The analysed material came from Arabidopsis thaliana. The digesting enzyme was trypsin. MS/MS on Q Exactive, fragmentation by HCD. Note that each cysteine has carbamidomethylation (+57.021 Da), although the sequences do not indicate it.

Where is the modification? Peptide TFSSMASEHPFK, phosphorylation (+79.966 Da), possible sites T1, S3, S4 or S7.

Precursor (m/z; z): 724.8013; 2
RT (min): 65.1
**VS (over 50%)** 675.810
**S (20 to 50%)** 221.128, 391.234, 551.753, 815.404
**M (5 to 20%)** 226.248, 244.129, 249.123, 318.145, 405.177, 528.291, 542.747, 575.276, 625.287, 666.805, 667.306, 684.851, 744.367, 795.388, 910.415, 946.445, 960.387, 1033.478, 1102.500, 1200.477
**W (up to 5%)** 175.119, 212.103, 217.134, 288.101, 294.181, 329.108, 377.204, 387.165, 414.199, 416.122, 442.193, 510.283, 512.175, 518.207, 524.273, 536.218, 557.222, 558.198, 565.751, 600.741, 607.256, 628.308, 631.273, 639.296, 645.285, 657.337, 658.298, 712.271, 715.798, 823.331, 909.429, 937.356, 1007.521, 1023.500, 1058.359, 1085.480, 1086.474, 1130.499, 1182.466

A fit to b3 at 416.122 and y9 at 1033.478 is obtained with S3 and not with S4. When tested against b2 at 249.123, y10^2+ at 600.741 and y10 at 1200.477, the placement at S3 holds and the placement at T1 does not. The evidence from y6 at 744.367, y7 at 815.404 and y8 at 946.445 fits S3 and not S7. The modification is on S3: TFS(+79.97)SMASEHPFK.

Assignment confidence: 98%
Peak annotations: a2 at 221.128; b2 at 249.123; y2 at 294.181; b3-98 at 318.145; y3 at 391.234; b4-98 at 405.177; b3 at 416.122; y4-18 at 510.283; y4 at 528.291; b5-98 at 536.218; y10-98^2+ at 551.753; y10^2+ at 600.741; b6-98 at 607.256; y11-98^2+ at 625.287; y5 at 657.337; precursor-98^2+ at 675.810; precursor-18^2+ at 715.798; y6 at 744.367; y7 at 815.404; b8-98 at 823.331; y8 at 946.445; b9-98 at 960.387; y9 at 1033.478; b9 at 1058.359; y10-98 at 1102.500; y10-18 at 1182.466; y10 at 1200.477